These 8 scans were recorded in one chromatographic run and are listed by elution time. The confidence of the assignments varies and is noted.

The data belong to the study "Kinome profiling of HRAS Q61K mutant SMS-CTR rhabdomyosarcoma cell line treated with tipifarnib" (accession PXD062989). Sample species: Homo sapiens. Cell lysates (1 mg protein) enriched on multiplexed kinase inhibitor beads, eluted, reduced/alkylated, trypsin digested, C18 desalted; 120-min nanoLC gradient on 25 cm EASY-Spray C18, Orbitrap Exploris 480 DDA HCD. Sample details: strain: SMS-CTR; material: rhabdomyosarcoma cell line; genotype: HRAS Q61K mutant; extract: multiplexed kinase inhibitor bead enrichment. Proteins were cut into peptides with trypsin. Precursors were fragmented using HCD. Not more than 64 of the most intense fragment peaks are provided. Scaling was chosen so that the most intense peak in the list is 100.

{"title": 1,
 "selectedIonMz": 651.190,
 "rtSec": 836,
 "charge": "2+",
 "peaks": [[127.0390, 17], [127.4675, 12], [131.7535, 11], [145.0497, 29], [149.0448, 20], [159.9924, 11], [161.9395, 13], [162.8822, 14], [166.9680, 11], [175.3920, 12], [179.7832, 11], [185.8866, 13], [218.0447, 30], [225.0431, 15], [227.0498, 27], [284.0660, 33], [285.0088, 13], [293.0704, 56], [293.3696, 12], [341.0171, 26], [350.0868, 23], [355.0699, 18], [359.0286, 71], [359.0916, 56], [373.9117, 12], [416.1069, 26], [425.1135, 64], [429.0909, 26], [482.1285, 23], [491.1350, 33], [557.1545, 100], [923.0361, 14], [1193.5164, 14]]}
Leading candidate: not identified

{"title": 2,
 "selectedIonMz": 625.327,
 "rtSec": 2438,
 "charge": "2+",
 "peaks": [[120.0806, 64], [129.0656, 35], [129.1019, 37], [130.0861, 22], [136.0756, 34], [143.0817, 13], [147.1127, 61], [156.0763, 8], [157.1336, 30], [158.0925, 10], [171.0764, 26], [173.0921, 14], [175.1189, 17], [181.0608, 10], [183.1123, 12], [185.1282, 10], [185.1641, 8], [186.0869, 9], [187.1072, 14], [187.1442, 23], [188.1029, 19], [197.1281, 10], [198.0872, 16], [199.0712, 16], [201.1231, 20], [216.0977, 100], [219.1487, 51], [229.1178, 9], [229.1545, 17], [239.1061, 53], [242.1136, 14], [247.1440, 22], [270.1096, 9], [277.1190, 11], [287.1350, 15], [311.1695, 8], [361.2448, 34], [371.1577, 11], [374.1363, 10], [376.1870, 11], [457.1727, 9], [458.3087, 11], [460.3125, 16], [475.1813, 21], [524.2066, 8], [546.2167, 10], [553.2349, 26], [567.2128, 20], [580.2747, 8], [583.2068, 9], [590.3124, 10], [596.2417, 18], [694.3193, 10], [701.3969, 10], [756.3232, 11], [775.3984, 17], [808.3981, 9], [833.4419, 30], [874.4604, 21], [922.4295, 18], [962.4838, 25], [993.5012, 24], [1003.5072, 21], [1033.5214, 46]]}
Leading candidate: VFEVNASNLEK
Chance of being right: 75%
Labelled peaks:
imm. F 120.0806
y1-H2O 129.1019
y1-NH3 130.0861
y1 147.1127
a2 219.1487
b2 247.1440
b3 376.1870
y5 590.3124
y7 775.3984
y8 874.4604
y9 1003.5072

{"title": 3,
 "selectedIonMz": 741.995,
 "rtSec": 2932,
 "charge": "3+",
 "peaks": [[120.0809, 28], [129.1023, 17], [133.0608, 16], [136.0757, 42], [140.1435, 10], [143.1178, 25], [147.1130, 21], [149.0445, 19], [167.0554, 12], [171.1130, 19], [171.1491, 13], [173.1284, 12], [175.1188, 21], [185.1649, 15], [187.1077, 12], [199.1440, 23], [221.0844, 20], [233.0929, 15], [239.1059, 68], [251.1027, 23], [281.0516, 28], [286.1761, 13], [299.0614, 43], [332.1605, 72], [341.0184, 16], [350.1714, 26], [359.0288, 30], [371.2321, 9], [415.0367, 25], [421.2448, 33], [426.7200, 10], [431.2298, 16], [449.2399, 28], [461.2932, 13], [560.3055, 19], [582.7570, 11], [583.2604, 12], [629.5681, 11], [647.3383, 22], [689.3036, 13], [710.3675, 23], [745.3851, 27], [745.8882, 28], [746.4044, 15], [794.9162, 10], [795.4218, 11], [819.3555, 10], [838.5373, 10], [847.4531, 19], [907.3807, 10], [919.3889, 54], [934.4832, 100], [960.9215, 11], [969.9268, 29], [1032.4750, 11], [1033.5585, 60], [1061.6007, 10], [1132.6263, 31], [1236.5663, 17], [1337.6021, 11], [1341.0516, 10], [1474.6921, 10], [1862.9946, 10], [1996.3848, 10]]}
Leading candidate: VADPDHDHTGFLTEY[Phospho]VATR
Chance of being right: 99%
Bond coverage: 9 of 18
Labelled peaks:
imm. F 120.0809
imm. Y 136.0757
a2 143.1178
b2 171.1130
y1 175.1188
y5 689.3036
y7 919.3889
y16-H2O 2+ 960.9215
y16 2+ 969.9268
y8 1032.4750
y10 1236.5663
y11 1337.6021
y12 1474.6921

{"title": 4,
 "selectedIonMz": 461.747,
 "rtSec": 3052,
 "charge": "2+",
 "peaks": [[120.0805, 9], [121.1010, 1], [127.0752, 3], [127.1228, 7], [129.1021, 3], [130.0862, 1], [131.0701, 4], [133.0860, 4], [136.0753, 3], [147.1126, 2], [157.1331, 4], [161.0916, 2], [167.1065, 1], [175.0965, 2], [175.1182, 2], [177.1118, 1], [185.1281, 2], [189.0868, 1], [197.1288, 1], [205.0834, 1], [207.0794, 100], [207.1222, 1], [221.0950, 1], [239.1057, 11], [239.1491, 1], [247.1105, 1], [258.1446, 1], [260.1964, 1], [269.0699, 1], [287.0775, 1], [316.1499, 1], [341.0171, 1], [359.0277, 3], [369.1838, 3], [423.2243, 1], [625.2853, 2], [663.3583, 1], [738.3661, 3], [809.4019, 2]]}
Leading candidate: LALSDFEK
Chance of being right: 90%
Bond coverage: 5 of 7
Labelled peaks:
imm. F 120.0805
y1-H2O 129.1021
y1-NH3 130.0862
y1 147.1126
a2 157.1331
b2 185.1281
y2-H2O 258.1446
y3 423.2243
y5 625.2853
y6 738.3661
y7 809.4019

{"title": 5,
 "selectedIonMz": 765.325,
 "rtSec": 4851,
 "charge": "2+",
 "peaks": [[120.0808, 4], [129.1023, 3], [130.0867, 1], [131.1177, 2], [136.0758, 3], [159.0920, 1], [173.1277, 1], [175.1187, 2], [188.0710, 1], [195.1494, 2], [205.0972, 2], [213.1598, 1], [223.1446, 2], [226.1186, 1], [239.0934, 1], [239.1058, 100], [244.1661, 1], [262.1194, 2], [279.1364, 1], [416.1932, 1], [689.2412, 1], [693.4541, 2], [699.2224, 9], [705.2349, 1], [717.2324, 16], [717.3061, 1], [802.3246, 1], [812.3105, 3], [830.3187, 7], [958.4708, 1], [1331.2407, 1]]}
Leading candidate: no confident match

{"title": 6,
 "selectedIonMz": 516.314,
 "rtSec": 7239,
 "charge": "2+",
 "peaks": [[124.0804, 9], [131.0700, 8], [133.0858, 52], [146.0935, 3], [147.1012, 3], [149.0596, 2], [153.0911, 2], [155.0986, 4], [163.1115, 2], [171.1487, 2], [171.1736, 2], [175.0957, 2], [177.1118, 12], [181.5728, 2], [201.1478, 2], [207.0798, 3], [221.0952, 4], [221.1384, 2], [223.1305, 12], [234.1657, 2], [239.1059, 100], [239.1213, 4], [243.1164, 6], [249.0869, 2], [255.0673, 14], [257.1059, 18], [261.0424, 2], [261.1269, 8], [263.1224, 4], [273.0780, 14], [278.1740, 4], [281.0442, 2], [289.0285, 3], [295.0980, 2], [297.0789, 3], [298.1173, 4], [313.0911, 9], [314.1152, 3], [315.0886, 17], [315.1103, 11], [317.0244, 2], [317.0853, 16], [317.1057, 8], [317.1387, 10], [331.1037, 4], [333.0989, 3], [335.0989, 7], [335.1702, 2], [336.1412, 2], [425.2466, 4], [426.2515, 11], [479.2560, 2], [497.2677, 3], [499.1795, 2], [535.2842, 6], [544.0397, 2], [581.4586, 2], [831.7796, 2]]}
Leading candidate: no peptide assigned

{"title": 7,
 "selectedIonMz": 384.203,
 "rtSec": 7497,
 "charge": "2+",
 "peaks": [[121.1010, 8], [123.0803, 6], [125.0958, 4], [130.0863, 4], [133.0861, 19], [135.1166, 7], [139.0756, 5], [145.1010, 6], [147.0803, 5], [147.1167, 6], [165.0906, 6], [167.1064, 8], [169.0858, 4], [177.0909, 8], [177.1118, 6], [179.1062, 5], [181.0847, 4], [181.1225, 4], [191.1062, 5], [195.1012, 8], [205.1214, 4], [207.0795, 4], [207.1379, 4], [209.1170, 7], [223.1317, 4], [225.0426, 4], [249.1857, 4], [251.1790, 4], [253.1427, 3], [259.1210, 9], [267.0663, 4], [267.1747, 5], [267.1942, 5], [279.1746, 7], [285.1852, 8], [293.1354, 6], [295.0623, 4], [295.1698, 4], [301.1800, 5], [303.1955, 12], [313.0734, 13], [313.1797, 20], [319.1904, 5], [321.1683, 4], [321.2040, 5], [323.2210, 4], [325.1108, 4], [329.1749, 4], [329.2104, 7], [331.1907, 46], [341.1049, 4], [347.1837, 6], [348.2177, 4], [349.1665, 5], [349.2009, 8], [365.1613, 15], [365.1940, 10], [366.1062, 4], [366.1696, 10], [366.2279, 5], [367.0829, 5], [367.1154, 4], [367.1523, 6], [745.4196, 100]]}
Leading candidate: unidentified

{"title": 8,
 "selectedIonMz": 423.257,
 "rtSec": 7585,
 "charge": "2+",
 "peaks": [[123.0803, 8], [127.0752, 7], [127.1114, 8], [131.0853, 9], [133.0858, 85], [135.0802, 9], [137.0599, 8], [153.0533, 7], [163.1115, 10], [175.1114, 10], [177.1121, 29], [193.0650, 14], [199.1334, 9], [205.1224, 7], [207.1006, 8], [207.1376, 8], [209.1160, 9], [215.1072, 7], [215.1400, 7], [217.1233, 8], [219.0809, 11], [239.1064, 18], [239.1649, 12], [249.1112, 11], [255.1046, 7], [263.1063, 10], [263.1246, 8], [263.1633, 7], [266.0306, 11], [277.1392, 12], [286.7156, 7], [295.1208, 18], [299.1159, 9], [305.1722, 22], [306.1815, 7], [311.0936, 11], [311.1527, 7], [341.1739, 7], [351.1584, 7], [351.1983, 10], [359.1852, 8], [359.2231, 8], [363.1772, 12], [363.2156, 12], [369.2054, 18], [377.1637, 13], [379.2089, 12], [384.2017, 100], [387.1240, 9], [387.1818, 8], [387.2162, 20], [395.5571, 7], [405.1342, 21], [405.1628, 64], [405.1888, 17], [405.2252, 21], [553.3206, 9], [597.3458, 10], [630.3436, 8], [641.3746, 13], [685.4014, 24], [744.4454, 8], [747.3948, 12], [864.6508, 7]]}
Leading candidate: no peptide assigned